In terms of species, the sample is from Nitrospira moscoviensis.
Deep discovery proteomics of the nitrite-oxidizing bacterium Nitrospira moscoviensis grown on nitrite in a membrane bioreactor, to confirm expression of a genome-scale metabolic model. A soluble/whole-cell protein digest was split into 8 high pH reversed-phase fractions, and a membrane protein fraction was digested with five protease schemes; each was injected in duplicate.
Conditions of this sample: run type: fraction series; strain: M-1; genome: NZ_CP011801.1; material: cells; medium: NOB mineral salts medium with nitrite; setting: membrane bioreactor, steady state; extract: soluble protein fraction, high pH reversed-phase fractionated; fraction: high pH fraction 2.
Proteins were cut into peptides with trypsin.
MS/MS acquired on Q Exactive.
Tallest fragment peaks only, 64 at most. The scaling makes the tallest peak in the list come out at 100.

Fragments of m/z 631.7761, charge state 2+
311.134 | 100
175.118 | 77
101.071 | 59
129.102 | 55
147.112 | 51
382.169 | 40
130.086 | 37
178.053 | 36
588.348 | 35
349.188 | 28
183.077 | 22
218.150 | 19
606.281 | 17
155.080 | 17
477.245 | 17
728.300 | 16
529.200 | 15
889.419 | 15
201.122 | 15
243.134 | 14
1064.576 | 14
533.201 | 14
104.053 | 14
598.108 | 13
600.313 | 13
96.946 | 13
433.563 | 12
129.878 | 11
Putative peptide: [Gln->pyro-Glu]-QAQAM[Oxidation]QEQMAK
Match probability: 0.99
Modifications: cyclisation to pyroglutamate on the N-terminus and oxidation on M5
Theoretical neutral mass: 1261.5431 Da
Precursor error: -4.3 ppm
Explained intensity: 66%
Bond coverage: 9 of 10
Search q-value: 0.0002
Observed mass: 1261.538 Da
Residues the ladder does not order: Q1-A2
Ions assigned:
- 147.112: y(1)
- 218.150: y(2)
- 349.188: y(3)
- 477.245: y(4)
- 606.281: y(5)
- 183.077: b(2)
- 311.134: b(3)
- 382.169: b(4)
- 529.200: b(5)
- 129.102: y(1)-H2O
- 130.086: y(1)-NH3
- 201.122: y(2)-NH3
- 155.080: a(2)
- 533.201: int M[Oxidation]QEQ
- 101.071: Imm-Q
- 104.053: Imm-M